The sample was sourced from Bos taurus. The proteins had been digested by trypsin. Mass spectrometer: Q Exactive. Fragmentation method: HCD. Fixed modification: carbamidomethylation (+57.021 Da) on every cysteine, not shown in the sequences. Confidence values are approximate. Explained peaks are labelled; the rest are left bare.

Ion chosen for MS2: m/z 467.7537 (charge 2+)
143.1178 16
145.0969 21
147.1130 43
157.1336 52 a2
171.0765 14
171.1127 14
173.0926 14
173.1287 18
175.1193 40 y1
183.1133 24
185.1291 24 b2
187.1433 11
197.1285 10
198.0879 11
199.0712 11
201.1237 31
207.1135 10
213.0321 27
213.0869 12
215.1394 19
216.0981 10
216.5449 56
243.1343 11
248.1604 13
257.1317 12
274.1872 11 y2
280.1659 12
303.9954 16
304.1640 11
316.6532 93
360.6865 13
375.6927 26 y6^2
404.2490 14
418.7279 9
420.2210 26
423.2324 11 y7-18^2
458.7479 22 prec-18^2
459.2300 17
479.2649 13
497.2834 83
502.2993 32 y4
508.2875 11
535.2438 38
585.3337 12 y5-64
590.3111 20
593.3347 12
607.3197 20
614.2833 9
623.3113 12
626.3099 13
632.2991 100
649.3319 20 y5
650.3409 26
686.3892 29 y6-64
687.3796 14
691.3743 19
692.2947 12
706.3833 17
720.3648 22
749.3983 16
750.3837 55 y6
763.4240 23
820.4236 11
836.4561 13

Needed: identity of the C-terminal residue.
Arginine, symbol R.

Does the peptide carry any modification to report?
The answer is yes: oxidation on M4.

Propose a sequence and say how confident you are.
* ALTM(+15.99)EVVR [98%]

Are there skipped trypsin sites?
No missed cleavages.

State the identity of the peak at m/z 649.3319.
For m/z 649.3319, the assignment is y5: the last 5 residues (MEVVR), charge 1+.

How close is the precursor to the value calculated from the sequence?
The m/z calculates to 467.7550, so the error is -2.7 ppm.